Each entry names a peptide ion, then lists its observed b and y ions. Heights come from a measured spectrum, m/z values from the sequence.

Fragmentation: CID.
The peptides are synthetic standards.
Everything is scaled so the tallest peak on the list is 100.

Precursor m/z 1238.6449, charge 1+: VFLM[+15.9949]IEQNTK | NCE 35
(619.305, 100) <y5>|(1092.539, 83) <b9>|(992.508, 81) <y8>|(490.262, 66) <y4>|(877.449, 61) <b7>|(732.389, 58) <y6>|
(991.492, 56) <b8>|(749.390, 46) <b6>|(879.424, 43) <y7>|(620.348, 37) <b5>|(1139.577, 35) <y9>|(507.264, 32) <b4>|
(362.203, 3) <y3>

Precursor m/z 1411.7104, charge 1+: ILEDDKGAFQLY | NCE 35
(1230.636, 100) <b11>|(1117.552, 46) <b10>|(989.494, 42) <b9>|(842.425, 39) <b8>|(941.473, 36) <y8>|(826.446, 25) <y7>|
(1185.542, 17) <y10>|(714.367, 16) <b6>|(1056.500, 15) <y9>|(771.388, 13) <b7>|(586.272, 8) <b5>|(1298.626, 3) <y11>|
(471.245, 2) <b4>|(570.292, 2) <y4>|(698.351, 1) <y6>

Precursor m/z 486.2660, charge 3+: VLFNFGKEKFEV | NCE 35
(622.819, 100) <y10 2+>|(679.361, 13) <y11 2+>|(213.160, 9) <b2>|(549.285, 3) <y9 2+>|(670.356, 2) <b11 2+>

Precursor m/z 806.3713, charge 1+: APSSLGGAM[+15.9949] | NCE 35
(641.325, 100) <b8>|(456.245, 24) <b5>|(570.288, 22) <b7>|(351.133, 21) <y4>|(464.217, 19) <y5>|(735.334, 18) <y8>|
(551.249, 17) <y6>|(513.267, 16) <b6>|(638.281, 15) <y7>|(237.090, 2) <y2>|(294.112, 2) <y3>|(343.161, 2) <b4>

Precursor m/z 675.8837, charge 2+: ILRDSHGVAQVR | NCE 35
(853.464, 100) <y8>|(498.303, 70) <b4>|(968.491, 47) <y9>|(539.294, 46) <b10 2+>|(1176.648, 42) <b11>|(629.373, 34) <y6>|
(619.342, 23) <y11 2+>|(766.432, 22) <y7>|(439.746, 20) <b8 2+>|(475.264, 20) <b9 2+>|(878.484, 19) <b8>|(588.828, 18) <b11 2+>|
(562.800, 17) <y10 2+>|(949.521, 16) <b9>|(473.283, 15) <y4>|(383.277, 12) <b3>|(722.394, 12) <b6>|(1077.580, 11) <b10>|
(572.352, 7) <y5>|(585.336, 7) <b5>|(390.212, 6) <b7 2+>|(402.246, 6) <y3>|(779.416, 6) <b7>|(484.749, 5) <y9 2+>|
(274.187, 4) <y2>|(427.236, 4) <y8 2+>|(227.175, 3) <b2>|(361.701, 1) <b6 2+>

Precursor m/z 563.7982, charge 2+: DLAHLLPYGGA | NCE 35
(663.382, 100) <b6>|(464.214, 99) <y5>|(519.274, 29) <b10 2+>|(923.499, 11) <b8>|(980.520, 6) <b9>|(490.764, 5) <b9 2+>|
(550.298, 4) <b5>|(204.098, 3) <y3>|(367.161, 2) <y4>|(577.298, 2) <y6>|(760.435, 2) <b7>|(462.253, 1) <b8 2+>|
(898.478, 1) <y9>

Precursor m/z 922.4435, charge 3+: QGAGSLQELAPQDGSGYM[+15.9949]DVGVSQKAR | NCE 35
(905.923, 100) <y17 2+>|(941.442, 44) <y18 2+>|(735.854, 23) <y14 2+>|(997.984, 22) <y19 2+>|(1062.505, 19) <y20 2+>|(1126.534, 14) <y21 2+>|
(1255.103, 9) <y24 2+>|(745.432, 7) <y7>|(589.342, 6) <y5>|(955.484, 6) <b10>|(1183.076, 6) <y22 2+>|(793.367, 5) <y15 2+>|
(422.754, 4) <y8 2+>|(844.500, 4) <y8>|(884.447, 4) <b9>|(1226.592, 4) <y23 2+>|(1290.622, 4) <y25 2+>|(663.827, 3) <y12 2+>|
(480.267, 2) <y9 2+>|(771.363, 2) <b8>|(857.397, 2) <y16 2+>|(959.527, 2) <y9>|(1295.623, 2) <b13>|(1470.701, 2) <y14>|
(373.219, 1) <y7 2+>|(502.310, 1) <y4>|(688.410, 1) <y6>|(707.343, 1) <y13 2+>|(1106.562, 1) <y10>

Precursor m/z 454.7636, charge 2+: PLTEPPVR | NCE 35
(698.383, 100) <y6>|(468.293, 63) <y4>|(441.234, 28) <b4>|(211.144, 25) <b2>|(597.336, 15) <y5>|(312.192, 10) <b3>|
(811.467, 8) <y7>|(175.119, 2) <y1>|(234.650, 2) <y4 2+>|(371.240, 2) <y3>|(734.408, 2) <b7>|(406.237, 1) <y7 2+>

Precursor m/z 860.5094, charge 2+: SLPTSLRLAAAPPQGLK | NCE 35
(1081.636, 100) <b11>|(639.382, 70) <y6>|(760.451, 50) <y15 2+>|(852.494, 16) <y9>|(1010.599, 16) <b10>|(710.420, 14) <y7>|
(787.457, 11) <b16 2+>|(939.562, 9) <b9>|(542.330, 7) <y5>|(781.457, 7) <y8>|(730.915, 6) <b15 2+>|(755.441, 6) <b7>|
(816.993, 5) <y16 2+>|(1178.689, 5) <b12>|(1403.801, 5) <b14>|(561.343, 4) <y11 2+>|(711.925, 4) <y14 2+>|(965.578, 4) <y10>|
(1121.679, 4) <y11>|(1573.906, 4) <b16>|(1519.896, 3) <y15>|(317.218, 2) <y3>|(1460.822, 2) <b15>|(617.885, 1) <y12 2+>|
(661.401, 1) <y13 2+>|(702.404, 1) <b14 2+>|(868.525, 1) <b8>|(1234.763, 1) <y12>

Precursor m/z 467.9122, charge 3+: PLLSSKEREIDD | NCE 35
(596.296, 100) <y10 2+>|(634.846, 39) <b11 2+>|(652.838, 34) <y11 2+>|(539.754, 17) <y9 2+>|(211.144, 14) <b2>|(577.332, 13) <b10 2+>|
(520.790, 8) <b9 2+>|(249.072, 5) <y2>|(776.342, 5) <y6>|(452.722, 4) <y7 2+>|(496.238, 4) <y8 2+>|(626.387, 4) <b6>|
(324.228, 3) <b3>|(411.260, 3) <b4>|(456.269, 3) <b8 2+>|(647.299, 3) <y5>|(362.156, 1) <y3>|(378.219, 1) <b7 2+>|
(498.292, 1) <b5>

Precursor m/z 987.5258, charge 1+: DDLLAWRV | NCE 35
(757.472, 100) <y6>|(870.447, 44) <b7>|(872.499, 42) <y7>|(528.266, 2) <b5>|(714.346, 2) <b6>|(644.388, 1) <y5>

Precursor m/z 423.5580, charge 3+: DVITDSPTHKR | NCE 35
(527.786, 100) <y9 2+>|(471.244, 25) <y8 2+>|(215.103, 11) <b2>|(363.206, 5) <y6 2+>|(328.187, 3) <b3>

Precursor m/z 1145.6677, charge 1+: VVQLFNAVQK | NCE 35
(772.435, 100) <b7>|(871.504, 67) <b8>|(559.320, 39) <y5>|(706.388, 35) <y6>|(819.472, 33) <y7>|(947.531, 23) <y8>|
(999.562, 19) <b9>|(445.277, 18) <y4>|(587.355, 15) <b5>|(701.398, 15) <b6>|(440.287, 11) <b4>|(374.240, 5) <y3>|
(1046.599, 4) <y9>|(327.203, 3) <b3>